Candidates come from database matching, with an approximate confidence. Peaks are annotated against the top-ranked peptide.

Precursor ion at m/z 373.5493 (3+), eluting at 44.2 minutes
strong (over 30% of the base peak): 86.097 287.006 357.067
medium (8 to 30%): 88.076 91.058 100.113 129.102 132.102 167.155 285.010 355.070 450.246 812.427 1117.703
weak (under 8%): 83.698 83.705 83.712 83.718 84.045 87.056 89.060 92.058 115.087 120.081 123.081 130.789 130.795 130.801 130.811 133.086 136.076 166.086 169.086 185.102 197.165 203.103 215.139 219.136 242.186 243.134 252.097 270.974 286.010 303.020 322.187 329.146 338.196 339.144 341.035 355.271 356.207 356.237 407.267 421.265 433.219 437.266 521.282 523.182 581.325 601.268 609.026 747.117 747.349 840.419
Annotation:
y(1) +F: 166.086
y(2) +R: 322.187
y(3) +Q: 450.246
y(4) +A: 521.282
b(2) +KI: 242.186
b(3) +L: 355.271
y(3)-NH3: 433.219
y(6)-NH3: 747.349
b(5)-NH3: 581.325
E-H2O immonium: 84.045
L/I immonium: 86.097
N immonium: 87.056
F immonium: 120.081
Plausible peptides:
#1 KILENAQRF: 99%
Calculated mass: 1117.6244 Da | Precursor mass error: +1.5 ppm | Backbone bonds with an ion: 6 of 8 | Taxon: Homo sapiens | Precursor neutral mass: 1117.626 Da

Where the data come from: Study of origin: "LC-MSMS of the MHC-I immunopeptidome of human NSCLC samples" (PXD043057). Organism(s): Homo sapiens. Recorded for this sample: material: lung tumor tissue; clinical group: non-small cell lung carcinoma; extract: MHC class I immunoprecipitation (W6/32), eluted peptides. The peptides under study were measured in the absence of a protease digestion step. Acquisition instrument: orbitrap.